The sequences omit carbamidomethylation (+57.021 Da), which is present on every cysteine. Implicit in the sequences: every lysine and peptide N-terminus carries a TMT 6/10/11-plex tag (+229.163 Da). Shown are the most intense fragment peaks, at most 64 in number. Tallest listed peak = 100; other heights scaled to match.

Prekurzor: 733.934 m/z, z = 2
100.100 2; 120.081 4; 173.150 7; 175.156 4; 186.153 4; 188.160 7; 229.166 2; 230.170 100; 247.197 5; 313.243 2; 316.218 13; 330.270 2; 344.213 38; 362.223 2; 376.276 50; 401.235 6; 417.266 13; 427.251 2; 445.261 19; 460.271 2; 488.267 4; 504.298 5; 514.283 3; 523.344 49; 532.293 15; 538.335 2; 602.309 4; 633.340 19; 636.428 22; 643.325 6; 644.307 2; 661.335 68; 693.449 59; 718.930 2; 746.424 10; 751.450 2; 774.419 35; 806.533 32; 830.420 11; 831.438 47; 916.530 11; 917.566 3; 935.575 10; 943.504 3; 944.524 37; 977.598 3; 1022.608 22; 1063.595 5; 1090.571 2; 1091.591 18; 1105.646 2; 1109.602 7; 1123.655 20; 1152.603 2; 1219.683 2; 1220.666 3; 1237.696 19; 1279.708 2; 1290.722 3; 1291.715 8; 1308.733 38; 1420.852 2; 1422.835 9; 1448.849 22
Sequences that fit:
- NTSEIGLFK	secure
PTMs: only the fixed ones | Chemical formula: C61[13C]8H113N13[15N]2O19 | Share of listed intensity explained: 79% | Bond coverage: 8 of 8 | From protein: Alanine--tRNA ligase (alaS, P67010) | Residues: 674-682
Peak annotations:
imm. F 120.081
whole tag 230.170
a1 316.218
b1 344.213
y1 376.276
a2 417.266
b2-H2O 427.251
b2 445.261
a3 504.298
b3-H2O 514.283
y2 523.344
b3 532.293
a4 633.340
y3 636.428
b4-H2O 643.325
b4-NH3 644.307
b4 661.335
y4 693.449
a5 746.424
b5 774.419
y5 806.533
b6 831.438
a7 916.530
y6-H2O 917.566
y6 935.575
b7 944.524
y7 1022.608
a8 1063.595
b8 1091.591
y8-H2O 1105.646
y8 1123.655

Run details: The analysed material came from Staphylococcus aureus. The protein sample was treated with trypsin for digestion. Measurements were performed with Q Exactive as the instrument.